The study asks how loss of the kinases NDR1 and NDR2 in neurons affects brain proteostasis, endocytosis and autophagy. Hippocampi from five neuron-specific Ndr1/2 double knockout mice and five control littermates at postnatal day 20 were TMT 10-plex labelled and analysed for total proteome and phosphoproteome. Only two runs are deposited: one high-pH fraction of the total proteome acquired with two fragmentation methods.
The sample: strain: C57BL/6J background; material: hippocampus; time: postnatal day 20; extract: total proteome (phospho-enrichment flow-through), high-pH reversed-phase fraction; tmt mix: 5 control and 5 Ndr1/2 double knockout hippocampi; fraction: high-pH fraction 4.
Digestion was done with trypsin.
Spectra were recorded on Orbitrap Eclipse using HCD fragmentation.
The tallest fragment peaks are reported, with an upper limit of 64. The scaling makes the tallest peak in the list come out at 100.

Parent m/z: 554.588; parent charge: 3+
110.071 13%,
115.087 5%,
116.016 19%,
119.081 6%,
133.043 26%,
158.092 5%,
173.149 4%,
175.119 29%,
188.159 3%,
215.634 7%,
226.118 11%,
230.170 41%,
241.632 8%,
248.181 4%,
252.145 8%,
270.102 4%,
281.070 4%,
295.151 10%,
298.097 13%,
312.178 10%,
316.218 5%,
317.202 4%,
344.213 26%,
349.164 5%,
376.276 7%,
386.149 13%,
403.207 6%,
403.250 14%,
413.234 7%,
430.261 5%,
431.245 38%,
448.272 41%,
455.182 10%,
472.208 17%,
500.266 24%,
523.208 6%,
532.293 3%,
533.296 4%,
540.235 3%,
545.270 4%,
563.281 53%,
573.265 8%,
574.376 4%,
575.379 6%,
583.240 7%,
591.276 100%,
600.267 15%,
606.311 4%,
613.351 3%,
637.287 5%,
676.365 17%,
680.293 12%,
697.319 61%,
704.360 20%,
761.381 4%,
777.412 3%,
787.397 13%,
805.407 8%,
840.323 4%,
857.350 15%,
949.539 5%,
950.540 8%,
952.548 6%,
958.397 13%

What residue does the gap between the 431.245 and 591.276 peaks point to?
Subtraction gives 160.031, which matches the residue mass of cysteine (C) with carbamidomethylation (160.031).

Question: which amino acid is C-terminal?
Arginine, written R.

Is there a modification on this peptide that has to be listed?
Yes. Modification entry: a TMT 6/10/11-plex tag on the N-terminus, carbamidomethylation on C3, carbamidomethylation on C6 and carbamidomethylation on C9.

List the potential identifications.
- [+229.1629]-NSC[+57.0215]ITC[+57.0215]PQC[+57.0215]HR (confident)

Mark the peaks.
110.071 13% imm H,
115.087 5% n/a,
116.016 19% n/a,
119.081 6% n/a,
133.043 26% imm C(cam),
158.092 5% y1-NH3,
173.149 4% n/a,
175.119 29% y1,
188.159 3% n/a,
215.634 7% n/a,
226.118 11% internal PQ,
230.170 41% cleaved tag,
241.632 8% n/a,
248.181 4% n/a,
252.145 8% n/a,
270.102 4% internal C[+57.0215]H-CO,
281.070 4% n/a,
295.151 10% y2-NH3,
298.097 13% internal C[+57.0215]H,
312.178 10% y2,
316.218 5% a1,
317.202 4% n/a,
344.213 26% b1,
349.164 5% y5 2+,
376.276 7% n/a,
386.149 13% internal C[+57.0215]PQ,
403.207 6% n/a,
403.250 14% a2,
413.234 7% b2-H2O,
430.261 5% n/a,
431.245 38% b2,
448.272 41% n/a,
455.182 10% y3-NH3,
472.208 17% y3,
500.266 24% n/a,
523.208 6% internal PQC[+57.0215]H,
532.293 3% n/a,
533.296 4% n/a,
540.235 3% n/a,
545.270 4% n/a,
563.281 53% a3,
573.265 8% b3-H2O,
574.376 4% n/a,
575.379 6% n/a,
583.240 7% y4-NH3,
591.276 100% b3,
600.267 15% y4,
606.311 4% n/a,
613.351 3% n/a,
637.287 5% n/a,
676.365 17% a4,
680.293 12% y5-NH3,
697.319 61% y5,
704.360 20% b4,
761.381 4% n/a,
777.412 3% a5,
787.397 13% b5-H2O,
805.407 8% b5,
840.323 4% y6-NH3,
857.350 15% y6,
949.539 5% n/a,
950.540 8% n/a,
952.548 6% n/a,
958.397 13% y7

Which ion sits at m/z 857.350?
For m/z 857.350, the assignment is y6: the last 6 residues (CPQCHR), charge 1+.